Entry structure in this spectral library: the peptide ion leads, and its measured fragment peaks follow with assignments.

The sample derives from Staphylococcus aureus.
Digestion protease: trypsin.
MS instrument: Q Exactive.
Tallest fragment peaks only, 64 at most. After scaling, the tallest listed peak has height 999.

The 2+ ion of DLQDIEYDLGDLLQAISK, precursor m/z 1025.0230
201.123 200 a2
215.522 50
229.118 90 b2
234.145 192 y2
243.134 54 int IE
244.092 295 int QD
256.955 60
298.003 49
340.149 67 b3-NH3
344.145 48
347.229 128 y3
357.177 259 b3
363.617 54
369.705 55
374.306 56
418.266 271 y4
425.239 75
454.193 130 b4-H2O
469.192 64
472.203 906 b4
479.085 61
486.220 82 int QDIE
491.994 59
521.224 86 int DIEY
540.266 77
546.322 273 y5
557.292 193 a5
564.230 87
567.274 65 b5-H2O
585.285 324 b5
598.315 87
659.408 208 y6
675.261 62
677.681 65
693.272 94
711.401 94
714.328 282 b6
768.054 68
772.492 312 y7
806.357 182
826.427 103
827.669 73
877.394 153 b7
887.520 259 y8
919.444 116
944.537 999 y9
989.494 82
992.422 119 b8
1057.624 682 y10
1084.957 75
1101.505 77
1103.578 72
1105.509 86 b9
1118.532 138
1172.649 943 y11
1335.712 735 y12
1336.865 93
1446.750 152 y13-H2O
1464.754 870 y13
1483.694 73
1514.259 77
1577.840 217 y14
1692.853 275 y15
1714.589 89
Conf.: near certain, 99%

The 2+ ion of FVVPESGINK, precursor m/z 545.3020
120.081 101 immonium F
129.102 14 y1-H2O
219.149 308 a2
226.082 22
226.118 15
244.093 45
247.144 324 b2
261.155 38 y2
301.191 15
314.135 13 int PES
325.151 10
346.212 26 b3
371.156 27 int PESG
374.238 10 y3
422.231 41 y8^2+
431.261 18 y4
456.244 52
484.240 49 int PESGI
484.287 37
503.293 36
518.293 123 y5
555.312 15
581.255 23
583.307 14
598.282 19 int PESGIN
605.349 14
616.290 17
647.333 51 y6
650.362 33
697.348 12
726.379 24 y7-H2O
744.387 999 y7
747.413 260
795.458 30
843.456 271 y8
914.529 13
936.512 12
942.522 19 y9
Conf.: near certain, 99%